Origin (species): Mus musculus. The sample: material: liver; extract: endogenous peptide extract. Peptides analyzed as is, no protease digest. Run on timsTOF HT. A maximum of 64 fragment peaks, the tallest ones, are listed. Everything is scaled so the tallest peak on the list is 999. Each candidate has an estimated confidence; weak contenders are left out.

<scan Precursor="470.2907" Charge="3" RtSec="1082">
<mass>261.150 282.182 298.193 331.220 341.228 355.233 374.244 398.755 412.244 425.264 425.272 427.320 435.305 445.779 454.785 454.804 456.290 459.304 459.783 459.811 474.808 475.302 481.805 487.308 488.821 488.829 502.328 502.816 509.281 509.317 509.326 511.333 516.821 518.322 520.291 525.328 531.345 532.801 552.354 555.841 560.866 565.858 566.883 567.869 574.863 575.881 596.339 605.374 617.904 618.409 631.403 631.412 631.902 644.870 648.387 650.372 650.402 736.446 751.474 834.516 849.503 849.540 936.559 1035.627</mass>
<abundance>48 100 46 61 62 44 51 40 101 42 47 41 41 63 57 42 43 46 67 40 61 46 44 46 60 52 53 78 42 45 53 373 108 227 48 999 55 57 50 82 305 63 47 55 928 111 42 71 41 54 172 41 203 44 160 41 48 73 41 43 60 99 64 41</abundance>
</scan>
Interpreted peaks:
648.387 y12^2+
936.559 b9
525.328 b10^2+ +I
574.863 b11^2+ +V
631.403 b12^2+ +L
282.182 b3-H2O
459.783 b9-H2O^2+
516.821 b10-NH3^2+
565.858 b11-H2O^2+
631.902 b12^2+ M+1
Plausible peptides: {"LSVKAKTAHIVLE": "90%"}
Monoisotopic mass: 1407.8449 Da; Share of listed intensity explained: 44%; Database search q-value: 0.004; Measured neutral mass: 1407.850 Da